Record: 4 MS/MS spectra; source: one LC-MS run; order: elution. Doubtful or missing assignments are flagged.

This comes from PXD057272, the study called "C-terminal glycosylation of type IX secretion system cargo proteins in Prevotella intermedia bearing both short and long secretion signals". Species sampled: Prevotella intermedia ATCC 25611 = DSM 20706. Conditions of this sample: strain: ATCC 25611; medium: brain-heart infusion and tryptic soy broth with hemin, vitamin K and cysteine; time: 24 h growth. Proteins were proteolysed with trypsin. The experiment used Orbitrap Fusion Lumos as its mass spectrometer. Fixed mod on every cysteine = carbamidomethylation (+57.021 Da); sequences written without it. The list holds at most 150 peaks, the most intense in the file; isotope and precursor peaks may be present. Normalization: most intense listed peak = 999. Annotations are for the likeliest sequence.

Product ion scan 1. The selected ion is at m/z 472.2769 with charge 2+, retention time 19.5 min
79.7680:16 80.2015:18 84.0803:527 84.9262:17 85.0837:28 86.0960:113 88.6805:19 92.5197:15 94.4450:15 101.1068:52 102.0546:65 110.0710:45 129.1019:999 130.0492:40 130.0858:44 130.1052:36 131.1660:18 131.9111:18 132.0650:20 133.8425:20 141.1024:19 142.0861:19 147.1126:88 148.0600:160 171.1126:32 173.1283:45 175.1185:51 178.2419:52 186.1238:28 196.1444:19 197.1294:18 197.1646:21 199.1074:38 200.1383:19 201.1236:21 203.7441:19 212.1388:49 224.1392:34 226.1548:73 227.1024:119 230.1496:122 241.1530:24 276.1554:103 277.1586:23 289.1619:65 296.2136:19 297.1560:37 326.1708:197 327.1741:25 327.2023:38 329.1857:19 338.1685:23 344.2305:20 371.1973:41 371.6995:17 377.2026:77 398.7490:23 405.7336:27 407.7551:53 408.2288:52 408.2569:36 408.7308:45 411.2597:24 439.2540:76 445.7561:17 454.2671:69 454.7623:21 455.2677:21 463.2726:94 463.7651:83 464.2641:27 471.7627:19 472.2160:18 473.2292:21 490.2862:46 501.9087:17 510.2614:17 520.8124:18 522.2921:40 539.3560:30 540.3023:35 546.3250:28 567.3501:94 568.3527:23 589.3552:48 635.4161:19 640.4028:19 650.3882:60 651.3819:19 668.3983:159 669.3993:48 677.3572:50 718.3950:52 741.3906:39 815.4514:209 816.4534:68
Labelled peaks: [(148.0600, "y1"), (276.1554, "y2"), (377.2026, "y3"), (490.2862, "y4"), (589.3552, "y5"), (718.3950, "y6"), (815.4514, "y7"), (408.2288, "y7 2+"), (226.1548, "b2"), (454.2671, "b4"), (567.3501, "b5"), (668.3983, "b6"), (398.7490, "b7 2+"), (130.0492, "y1-H2O"), (338.1685, "b3-NH3"), (650.3882, "b6-H2O"), (101.1068, "a1"), (327.2023, "a3"), (539.3560, "a5"), (640.4028, "a6"), (463.2726, "parent-H2O 2+"), (463.7651, "parent-NH3 2+"), (326.1708, "int(PEV)"), (439.2540, "int(PEVI)"), (540.3023, "int(PEVIT)"), (84.0803, "Imm-K-NH3"), (86.0960, "Imm-L/I"), (102.0546, "Imm-E"), (85.0837, "Imm-K-NH3 iso1"), (277.1586, "y2 iso1"), (327.1741, "int(PEV) iso1"), (408.7308, "y7 2+ iso1"), (455.2677, "b4 iso1"), (464.2641, "parent-NH3 2+ iso1"), (568.3527, "b5 iso1"), (669.3993, "b6 iso1"), (816.4534, "y7 iso1")]
Possible peptides:
- KPEVITKE (firm)
Precursor error: +0.7 ppm
Matched intensity: 51%
Cleavage: one end was not made by the enzyme
Order not fixed by the main ion series: none

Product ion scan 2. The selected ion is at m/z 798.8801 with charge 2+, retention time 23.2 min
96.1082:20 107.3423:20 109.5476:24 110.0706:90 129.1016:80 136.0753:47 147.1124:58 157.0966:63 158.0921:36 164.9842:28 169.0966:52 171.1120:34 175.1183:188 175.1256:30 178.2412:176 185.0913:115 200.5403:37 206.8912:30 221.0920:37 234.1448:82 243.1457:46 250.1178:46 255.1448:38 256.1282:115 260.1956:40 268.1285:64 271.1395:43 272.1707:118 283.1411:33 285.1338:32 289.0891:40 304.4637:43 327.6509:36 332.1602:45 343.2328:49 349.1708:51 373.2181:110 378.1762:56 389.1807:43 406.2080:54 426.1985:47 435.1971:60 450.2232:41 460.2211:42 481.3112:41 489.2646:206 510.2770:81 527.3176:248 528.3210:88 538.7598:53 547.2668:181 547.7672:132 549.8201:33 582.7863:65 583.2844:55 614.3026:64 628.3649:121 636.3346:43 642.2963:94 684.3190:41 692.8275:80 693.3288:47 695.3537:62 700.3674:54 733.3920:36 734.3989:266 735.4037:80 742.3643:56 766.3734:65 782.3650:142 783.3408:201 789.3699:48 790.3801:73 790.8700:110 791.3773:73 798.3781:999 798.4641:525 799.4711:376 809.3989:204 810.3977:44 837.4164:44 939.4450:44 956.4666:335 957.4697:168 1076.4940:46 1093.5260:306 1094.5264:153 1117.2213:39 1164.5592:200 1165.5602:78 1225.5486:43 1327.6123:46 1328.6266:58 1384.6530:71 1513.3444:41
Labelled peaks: [(147.1124, "y1"), (234.1448, "y2"), (349.1708, "y3"), (450.2232, "y4"), (700.3674, "y6"), (837.4164, "y7"), (185.0913, "b2"), (256.1282, "b3"), (129.1016, "y1-H2O"), (157.0966, "a2"), (766.3734, "parent-CH4SO 2+"), (789.3699, "parent-H2O 2+"), (798.3781, "parent 2+"), (110.0706, "Imm-H")]
Possible peptides:
- SPAADAVM(ox)HHLTDSK isolated at M+1 (fair)

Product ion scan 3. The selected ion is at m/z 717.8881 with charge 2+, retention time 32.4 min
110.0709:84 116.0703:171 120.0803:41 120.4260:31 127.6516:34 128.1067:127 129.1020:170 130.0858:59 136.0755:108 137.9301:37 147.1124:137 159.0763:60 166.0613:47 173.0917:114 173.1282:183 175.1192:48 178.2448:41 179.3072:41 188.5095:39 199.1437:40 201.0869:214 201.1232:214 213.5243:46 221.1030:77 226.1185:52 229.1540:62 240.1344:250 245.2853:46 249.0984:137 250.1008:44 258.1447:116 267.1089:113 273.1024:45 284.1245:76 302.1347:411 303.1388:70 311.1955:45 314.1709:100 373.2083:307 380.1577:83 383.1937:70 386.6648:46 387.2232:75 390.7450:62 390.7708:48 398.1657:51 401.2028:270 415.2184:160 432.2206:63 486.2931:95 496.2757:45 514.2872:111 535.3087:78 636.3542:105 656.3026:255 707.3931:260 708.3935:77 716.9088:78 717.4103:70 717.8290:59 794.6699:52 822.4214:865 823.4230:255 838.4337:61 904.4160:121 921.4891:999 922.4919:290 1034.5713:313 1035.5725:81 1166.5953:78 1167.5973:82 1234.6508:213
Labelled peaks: [(147.1124, "y1"), (535.3087, "y5"), (636.3542, "y6"), (707.3931, "y7"), (822.4214, "y8"), (921.4891, "y9"), (1034.5713, "y10"), (1234.6508, "y12"), (201.1232, "b2"), (258.1447, "b3"), (401.2028, "b4"), (514.2872, "b5"), (129.1020, "y1-H2O"), (130.0858, "y1-NH3"), (229.1540, "y2-NH3"), (240.1344, "b3-H2O"), (383.1937, "b4-H2O"), (496.2757, "b5-H2O"), (173.1282, "a2"), (373.2083, "a4"), (486.2931, "a5"), (159.0763, "int(TG)"), (173.0917, "int(AT)"), (201.0869, "int(GE(me))"), (284.1245, "int(TGE(me)-H2O)"), (302.1347, "int(TGE(me))"), (314.1709, "int(GE(me)I)"), (415.2184, "int(TGE(me)I)"), (303.1388, "int(TGE(me)) iso1"), (708.3935, "y7 iso1"), (823.4230, "y8 iso1"), (922.4919, "y9 iso1"), (1035.5725, "y10 iso1")]
Possible peptides:
- VTGE(me)IVDATSTTVK (good)
Precursor error: +0.2 ppm
Matched intensity: 71%
Order not fixed by the main ion series: V1-T2, S10-V13

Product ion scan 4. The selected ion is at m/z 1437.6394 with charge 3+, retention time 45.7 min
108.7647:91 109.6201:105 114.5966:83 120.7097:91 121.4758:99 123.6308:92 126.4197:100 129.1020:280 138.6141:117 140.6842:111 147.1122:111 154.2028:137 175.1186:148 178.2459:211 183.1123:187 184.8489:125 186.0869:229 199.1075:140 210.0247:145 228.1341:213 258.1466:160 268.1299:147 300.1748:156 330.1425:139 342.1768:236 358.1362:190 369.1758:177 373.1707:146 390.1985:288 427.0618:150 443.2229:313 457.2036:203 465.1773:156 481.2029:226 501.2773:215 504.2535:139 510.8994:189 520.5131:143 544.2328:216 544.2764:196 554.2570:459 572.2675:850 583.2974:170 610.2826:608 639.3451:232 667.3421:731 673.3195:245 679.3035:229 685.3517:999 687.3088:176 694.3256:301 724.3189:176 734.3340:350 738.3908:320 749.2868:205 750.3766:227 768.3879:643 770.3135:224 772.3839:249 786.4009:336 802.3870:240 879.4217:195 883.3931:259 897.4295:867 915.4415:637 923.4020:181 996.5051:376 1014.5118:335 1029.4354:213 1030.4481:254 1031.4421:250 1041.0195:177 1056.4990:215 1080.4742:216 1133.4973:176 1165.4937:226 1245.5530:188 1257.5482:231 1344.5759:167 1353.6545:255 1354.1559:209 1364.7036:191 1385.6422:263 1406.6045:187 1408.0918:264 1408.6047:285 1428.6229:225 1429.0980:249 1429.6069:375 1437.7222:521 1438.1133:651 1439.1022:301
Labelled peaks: [(147.1122, "y1"), (390.1985, "y3"), (610.2826, "y5"), (770.3135, "y6"), (883.3931, "y7"), (228.1341, "b3"), (342.1768, "b4"), (457.2036, "b5"), (544.2328, "b6"), (258.1466, "y2-H2O"), (373.1707, "y3-NH3"), (268.1299, "y4-H2O 2+"), (1080.4742, "y9-CH4SO"), (129.1020, "a2")]
Possible peptides:
- VGANDSPNSQVDNDNKYWIAQGQAMFNLSNM(ox)LCGYNEK isolated at M+2 (tentative)
- VGANDSPNSQVDNDNKYWIAQGQAMFN(deam)LSNM(ox)LCGYNEK isolated at M+1 (speculative)
- VGANDSPNSQVDNDNKYWIAQGQAM(ox)FNLSNMLCGYNEK isolated at M+2 (speculative)